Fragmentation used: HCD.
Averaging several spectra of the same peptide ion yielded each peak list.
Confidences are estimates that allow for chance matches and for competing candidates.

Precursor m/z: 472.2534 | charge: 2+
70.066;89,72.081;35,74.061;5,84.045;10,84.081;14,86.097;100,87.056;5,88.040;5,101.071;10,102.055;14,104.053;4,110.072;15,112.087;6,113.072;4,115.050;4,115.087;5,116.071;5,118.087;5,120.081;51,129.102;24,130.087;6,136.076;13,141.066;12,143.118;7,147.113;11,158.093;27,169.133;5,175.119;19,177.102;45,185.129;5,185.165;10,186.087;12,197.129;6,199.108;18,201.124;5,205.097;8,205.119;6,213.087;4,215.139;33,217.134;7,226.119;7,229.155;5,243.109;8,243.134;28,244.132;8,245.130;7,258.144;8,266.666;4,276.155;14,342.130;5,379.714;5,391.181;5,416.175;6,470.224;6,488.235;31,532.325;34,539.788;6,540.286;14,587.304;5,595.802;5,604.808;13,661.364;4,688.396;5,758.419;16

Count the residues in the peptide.
8 residues long.

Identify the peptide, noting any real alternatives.
NAPEPFLR
Match probability: 99%

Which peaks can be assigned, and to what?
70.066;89 [immonium P],72.081;35 [?],74.061;5 [?],84.045;10 [immonium E-H2O],84.081;14 [?],86.097;100 [immonium L/I],87.056;5 [a1],88.040;5 [?],101.071;10 [?],102.055;14 [immonium E],104.053;4 [?],110.072;15 [?],112.087;6 [immonium R-NH3],113.072;4 [?],115.050;4 [?],115.087;5 [?],116.071;5 [?],118.087;5 [?],120.081;51 [immonium F],129.102;24 [?],130.087;6 [?],136.076;13 [?],141.066;12 [?],143.118;7 [?],147.113;11 [?],158.093;27 [a2],169.133;5 [?],175.119;19 [y1],177.102;45 [?],185.129;5 [?],185.165;10 [?],186.087;12 [b2],197.129;6 [?],199.108;18 [?],201.124;5 [?],205.097;8 [?],205.119;6 [?],213.087;4 [?],215.139;33 [?],217.134;7 [int. PF-CO],226.119;7 [?],229.155;5 [?],243.109;8 [?],243.134;28 [?],244.132;8 [?],245.130;7 [int. PF],258.144;8 [?],266.666;4 [y4++],276.155;14 [?],342.130;5 [?],379.714;5 [y6++],391.181;5 [?],416.175;6 [?],470.224;6 [?],488.235;31 [?],532.325;34 [y4],539.788;6 [?],540.286;14 [?],587.304;5 [?],595.802;5 [?],604.808;13 [?],661.364;4 [y5],688.396;5 [?],758.419;16 [y6]

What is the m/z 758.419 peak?
What appears at m/z 758.419 is y6, namely the last 6 residues (PEPFLR), charge 1+.

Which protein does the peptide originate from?
UTP pyrophosphatase (ygjP, P42597), residues 109 to 116.

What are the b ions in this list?
b2.